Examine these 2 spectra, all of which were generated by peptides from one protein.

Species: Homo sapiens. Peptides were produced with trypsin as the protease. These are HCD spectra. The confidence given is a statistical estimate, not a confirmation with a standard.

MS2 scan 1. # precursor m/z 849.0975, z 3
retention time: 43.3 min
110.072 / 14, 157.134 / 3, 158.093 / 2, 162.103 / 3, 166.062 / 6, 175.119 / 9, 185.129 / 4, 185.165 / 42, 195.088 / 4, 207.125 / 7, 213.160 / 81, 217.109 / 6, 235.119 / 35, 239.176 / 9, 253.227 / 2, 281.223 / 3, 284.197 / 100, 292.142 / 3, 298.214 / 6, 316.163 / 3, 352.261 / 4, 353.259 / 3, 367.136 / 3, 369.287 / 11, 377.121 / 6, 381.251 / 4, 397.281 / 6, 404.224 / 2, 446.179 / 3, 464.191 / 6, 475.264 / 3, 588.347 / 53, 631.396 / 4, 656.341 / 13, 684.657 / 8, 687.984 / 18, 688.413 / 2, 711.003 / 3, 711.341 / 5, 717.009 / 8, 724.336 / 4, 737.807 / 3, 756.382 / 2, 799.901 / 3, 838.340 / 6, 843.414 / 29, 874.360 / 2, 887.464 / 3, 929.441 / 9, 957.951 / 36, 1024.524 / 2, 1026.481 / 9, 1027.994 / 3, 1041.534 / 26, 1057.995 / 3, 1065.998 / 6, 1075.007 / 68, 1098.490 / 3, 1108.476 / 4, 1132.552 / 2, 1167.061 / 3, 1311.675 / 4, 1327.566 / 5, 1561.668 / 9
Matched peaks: 175.119 = y1, 404.224 = y4, 475.264 = y5, 588.347 = y6, 887.464 = y9, 1041.534 = y11, 1311.675 = y14, 656.341 = y14++, 756.382 = y16++, 799.901 = y17++, 843.414 = y18++, 929.441 = y20++, 957.951 = y21++, 1026.481 = y22++, 1075.007 = y23++, 1167.061 = y25++, 213.160 = b2, 284.197 = b3, 397.281 = b4, 631.396 = b6, 688.413 = b7, 158.093 = y1-NH3, 316.163 = y3-NH3, 1065.998 = y23-H2O++, 185.165 = a2, 369.287 = a4, 157.134 = int(LA-CO), 185.129 = int(LA), 195.088 = int(HG), 207.125 = int(PH-CO), 235.119 = int(PH), 292.142 = int(PHG), 298.214 = int(LAL), 367.136 = int(HGGN(deam)), 464.191 = int(PHGGN(deam)), 110.072 = imm H
Interpretation: VLALPHGGN(deam)SSAEGGRPGPSDIAASAR
Estimated confidence: 99%

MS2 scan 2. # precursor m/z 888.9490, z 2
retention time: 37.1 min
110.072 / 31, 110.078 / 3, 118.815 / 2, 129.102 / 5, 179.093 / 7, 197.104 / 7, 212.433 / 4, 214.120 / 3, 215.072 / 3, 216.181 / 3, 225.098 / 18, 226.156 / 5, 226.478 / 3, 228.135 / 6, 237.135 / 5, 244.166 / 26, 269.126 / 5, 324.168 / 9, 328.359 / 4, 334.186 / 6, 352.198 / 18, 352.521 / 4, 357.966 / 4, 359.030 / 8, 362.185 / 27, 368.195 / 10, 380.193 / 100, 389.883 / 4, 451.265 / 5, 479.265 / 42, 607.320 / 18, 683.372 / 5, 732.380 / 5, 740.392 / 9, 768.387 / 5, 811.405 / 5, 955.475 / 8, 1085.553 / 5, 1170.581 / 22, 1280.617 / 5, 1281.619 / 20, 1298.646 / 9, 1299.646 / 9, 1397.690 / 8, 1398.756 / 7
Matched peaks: 244.166 = y2, 683.372 = y7, 740.392 = y8, 955.475 = y10, 1170.581 = y12, 1298.646 = y13, 1397.690 = y14, 811.405 = y16++, 380.193 = b3, 479.265 = b4, 607.320 = b5, 129.102 = y1-H2O, 226.156 = y2-H2O, 1280.617 = y13-H2O, 1281.619 = y13-NH3, 362.185 = b3-H2O, 352.198 = a3, 451.265 = a4, 197.104 = int(SH-CO), 225.098 = int(SH), 228.135 = int(VQ), 237.135 = int(HV), 324.168 = int(SHV), 110.072 = imm H, 1299.646 = y13 13C
Interpretation: (ac)-LSHVQSQTNGGPSPTPK
Estimated confidence: 99%

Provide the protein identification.
Leucine-rich repeat and fibronectin type-III domain-containing protein 4 (LRFN4, Q6PJG9).

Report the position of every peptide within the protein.
VLALPHGGNSSAEGGRPGPSDIAASAR (368-394), LSHVQSQTNGGPSPTPK (553-569).

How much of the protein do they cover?
7%, that is 44 of 635 residues.